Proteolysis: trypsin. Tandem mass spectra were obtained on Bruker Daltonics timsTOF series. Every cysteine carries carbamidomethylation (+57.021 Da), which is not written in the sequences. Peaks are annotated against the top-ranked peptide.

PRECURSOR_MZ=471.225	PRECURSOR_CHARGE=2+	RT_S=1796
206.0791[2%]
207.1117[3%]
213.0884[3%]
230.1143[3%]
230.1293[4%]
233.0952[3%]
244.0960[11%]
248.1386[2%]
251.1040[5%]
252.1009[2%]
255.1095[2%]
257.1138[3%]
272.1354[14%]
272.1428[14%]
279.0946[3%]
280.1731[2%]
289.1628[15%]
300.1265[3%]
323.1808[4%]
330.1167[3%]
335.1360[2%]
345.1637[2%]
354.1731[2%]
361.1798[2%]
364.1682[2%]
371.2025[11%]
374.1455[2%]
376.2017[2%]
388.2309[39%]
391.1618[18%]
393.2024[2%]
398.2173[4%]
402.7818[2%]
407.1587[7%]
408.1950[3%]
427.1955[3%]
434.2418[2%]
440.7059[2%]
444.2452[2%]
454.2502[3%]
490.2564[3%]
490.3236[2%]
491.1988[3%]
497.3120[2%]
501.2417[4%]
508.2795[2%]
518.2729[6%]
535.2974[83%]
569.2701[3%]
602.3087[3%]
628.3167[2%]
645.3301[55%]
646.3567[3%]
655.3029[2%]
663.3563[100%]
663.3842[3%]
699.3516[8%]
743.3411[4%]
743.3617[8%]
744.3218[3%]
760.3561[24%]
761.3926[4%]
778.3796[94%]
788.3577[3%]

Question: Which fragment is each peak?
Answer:
* 289.1628 = y2
* 388.2309 = y3
* 535.2974 = y4
* 663.3563 = y5
* 778.3796 = y6
* 279.0946 = b2
* 407.1587 = b3
* 272.1354 = y2-NH3
* 371.2025 = y3-NH3
* 518.2729 = y4-NH3
* 251.1040 = a2
* 391.1618 = DQF internal

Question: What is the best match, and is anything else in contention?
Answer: YDQFVNR (confidence 0.99)

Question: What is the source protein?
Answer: Lactaldehyde dehydrogenase (aldA, P25553, Escherichia coli), residues 298 to 304.